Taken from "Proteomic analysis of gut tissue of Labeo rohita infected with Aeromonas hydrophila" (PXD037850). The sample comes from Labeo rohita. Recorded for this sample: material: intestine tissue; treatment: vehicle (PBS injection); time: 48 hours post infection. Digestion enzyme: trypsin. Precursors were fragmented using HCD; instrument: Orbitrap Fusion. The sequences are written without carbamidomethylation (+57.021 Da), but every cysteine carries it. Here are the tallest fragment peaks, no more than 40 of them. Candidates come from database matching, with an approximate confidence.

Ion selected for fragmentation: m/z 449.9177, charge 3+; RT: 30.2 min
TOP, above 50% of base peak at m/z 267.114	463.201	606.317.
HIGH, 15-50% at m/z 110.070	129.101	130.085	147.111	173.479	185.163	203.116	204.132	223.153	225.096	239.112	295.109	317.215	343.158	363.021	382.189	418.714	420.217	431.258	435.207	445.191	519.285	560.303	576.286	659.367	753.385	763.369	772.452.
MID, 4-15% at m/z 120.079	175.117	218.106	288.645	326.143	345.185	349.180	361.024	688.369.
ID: THSHILVENLGK [very high]
Monoisotopic mass: 1346.7306 Da
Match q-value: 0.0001
Measured neutral mass: 1346.731 Da
Order not fixed by the main ion series: T1-H2
Annotation:
  147.11 y1
  204.13 y2
  317.22 y3
  431.26 y4
  560.30 y5
  659.37 y6
  772.45 y7
  239.11 b2
  326.14 b3
  463.20 b4
  576.29 b5
  288.65 b5++
  345.19 b6++
  129.10 y1-H2O
  130.09 y1-NH3
  445.19 b4-H2O
  435.21 a4
  343.16 internal-VEN
  110.07 imm(H)
Probable co-eluting peptide: M[Oxidation]FSVASSR (2+, m/z 450.72): y1 175.12, b2 295.11, y3 349.18, y4 420.22, y5 519.29, y6 606.32, y7 753.39